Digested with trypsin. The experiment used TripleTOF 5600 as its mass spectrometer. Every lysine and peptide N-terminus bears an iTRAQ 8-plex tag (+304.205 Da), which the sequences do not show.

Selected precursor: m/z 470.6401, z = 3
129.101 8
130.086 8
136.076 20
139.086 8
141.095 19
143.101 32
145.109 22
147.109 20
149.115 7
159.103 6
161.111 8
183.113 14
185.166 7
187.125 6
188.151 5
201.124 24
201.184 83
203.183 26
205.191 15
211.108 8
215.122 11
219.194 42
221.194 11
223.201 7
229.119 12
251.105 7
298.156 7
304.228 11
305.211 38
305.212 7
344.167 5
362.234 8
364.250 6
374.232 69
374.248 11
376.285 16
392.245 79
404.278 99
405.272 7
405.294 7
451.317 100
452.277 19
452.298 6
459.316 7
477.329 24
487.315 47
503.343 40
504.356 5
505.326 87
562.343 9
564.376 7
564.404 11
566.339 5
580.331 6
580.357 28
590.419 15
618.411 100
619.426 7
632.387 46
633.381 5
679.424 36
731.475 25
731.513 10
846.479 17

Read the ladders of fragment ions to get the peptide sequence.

Given a precursor m/z of 470.6401 and a charge of 3+, the neutral mass equals 1408.898 Da.

y series, reading in from the C-terminus, initial value water plus a proton (19.018):
y1 451.317: +432.299 = K(+304.21)
y2 580.357: +129.040 = E
y3 679.424: +99.067 = V
The gap from the last y ion to the whole peptide (MH+) is 730.48, which corresponds to a gap, not read here

Stepping through the b ions from the N-terminus, beginning from a proton (1.007):
b1 392.245: +391.238 = S with the terminal +304.21
b2 505.326: +113.081 = L/I
b3 618.411: +113.085 = L/I

Between the cleavages of b 618.411 and y 679.424, by the precursor mass: 113.08 = L/I

It matches SIIIVEK, which is 1408.911 Da by calculation. The steps do not tell L from I, so the letters chosen there are not shown by the ladders.

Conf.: near certain, 99%
Assigned peaks: 451.317 y1; 580.357 y2; 679.424 y3; 392.245 b1; 505.326 b2; 618.411 b3; 562.343 y2-H2O; 487.315 b2-H2O; 364.250 a1; 477.329 a2; 590.419 a3; 305.212 intact tag